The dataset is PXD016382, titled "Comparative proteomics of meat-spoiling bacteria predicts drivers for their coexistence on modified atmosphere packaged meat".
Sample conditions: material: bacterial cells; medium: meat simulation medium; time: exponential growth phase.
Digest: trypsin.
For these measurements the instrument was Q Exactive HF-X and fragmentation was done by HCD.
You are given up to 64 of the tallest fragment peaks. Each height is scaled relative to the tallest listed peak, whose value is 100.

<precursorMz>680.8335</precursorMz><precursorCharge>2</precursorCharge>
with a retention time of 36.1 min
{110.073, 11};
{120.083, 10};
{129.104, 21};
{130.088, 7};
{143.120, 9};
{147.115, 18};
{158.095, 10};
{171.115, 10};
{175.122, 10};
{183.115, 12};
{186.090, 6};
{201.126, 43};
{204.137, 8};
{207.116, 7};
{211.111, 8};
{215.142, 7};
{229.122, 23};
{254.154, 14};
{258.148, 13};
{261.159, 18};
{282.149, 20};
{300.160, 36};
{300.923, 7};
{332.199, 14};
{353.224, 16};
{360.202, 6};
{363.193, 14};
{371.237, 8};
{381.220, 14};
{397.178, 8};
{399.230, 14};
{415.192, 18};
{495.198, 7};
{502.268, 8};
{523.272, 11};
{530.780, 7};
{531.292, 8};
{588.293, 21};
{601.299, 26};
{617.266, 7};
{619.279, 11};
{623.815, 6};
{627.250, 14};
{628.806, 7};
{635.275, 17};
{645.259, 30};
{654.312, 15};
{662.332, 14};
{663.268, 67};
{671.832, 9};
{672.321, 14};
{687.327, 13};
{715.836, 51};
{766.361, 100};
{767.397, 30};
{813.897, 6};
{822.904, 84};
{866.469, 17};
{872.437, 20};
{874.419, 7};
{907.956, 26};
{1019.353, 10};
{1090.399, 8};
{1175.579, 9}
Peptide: NAN[Deamidated]GHVLMYANR
Confidence: 99%
Mods: deamidation on N3
Formula: C57H89N19O18S
Monoisotopic mass: 1359.6354 Da
Precursor mass error: +12.5 ppm
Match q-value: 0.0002
Protein: UvrABC system protein B (uvrB, A0A1D2LJC5)
Position in protein: 545-556
Ion assignments:
175.122 y1
360.202 y3
523.272 y4
654.312 y5
767.397 y6
866.469 y7
502.268 y8 2+
530.780 y9 2+
1175.579 y10
588.293 y10 2+
623.815 y11 2+
186.090 b2
495.198 b5
158.095 a2
671.832 p-H2O 2+
672.321 p-NH3 2+
110.073 imm. H